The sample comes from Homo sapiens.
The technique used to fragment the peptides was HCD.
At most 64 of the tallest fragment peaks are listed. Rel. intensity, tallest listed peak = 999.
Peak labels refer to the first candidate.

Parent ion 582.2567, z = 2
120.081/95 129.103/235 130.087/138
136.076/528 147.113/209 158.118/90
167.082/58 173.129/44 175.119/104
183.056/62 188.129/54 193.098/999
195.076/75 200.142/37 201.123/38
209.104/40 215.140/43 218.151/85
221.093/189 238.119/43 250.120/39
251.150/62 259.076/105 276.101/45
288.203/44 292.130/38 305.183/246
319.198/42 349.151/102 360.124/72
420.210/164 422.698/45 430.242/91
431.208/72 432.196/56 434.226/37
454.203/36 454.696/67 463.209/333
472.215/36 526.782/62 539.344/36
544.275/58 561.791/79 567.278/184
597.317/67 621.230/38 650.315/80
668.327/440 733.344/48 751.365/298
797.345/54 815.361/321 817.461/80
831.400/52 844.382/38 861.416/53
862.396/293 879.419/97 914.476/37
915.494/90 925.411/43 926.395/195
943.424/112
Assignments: 147.113: y1, 218.151: y2, 305.183: y3, 420.210: y4, 567.278: y5, 668.327: y6, 815.361: y7, 943.424: y8, 472.215: y8^2, 221.093: b2, 349.151: b3, 129.103: y1-H2O, 130.087: y1-NH3, 201.123: y2-NH3, 650.315: y6-H2O, 751.365: y7-CH4SO, 797.345: y7-H2O, 879.419: y8-CH4SO, 925.411: y8-H2O, 926.395: y8-NH3, 463.209: y8-H2O^2, 193.098: a2, 276.101: internal QM(ox), 292.130: internal YQ, 120.081: Imm-F, 136.076: Imm-Y
Candidate: GYQM(ox)TFDSAK - firm, 99%
Formula: C50H74N12O18S
Calculated monoisotopic mass: 1162.4965 Da
Mass error: +2.0 ppm
Backbone bonds with an ion: 8 of 9
Organism: Homo sapiens
Residues the ladder does not order: G1-Y2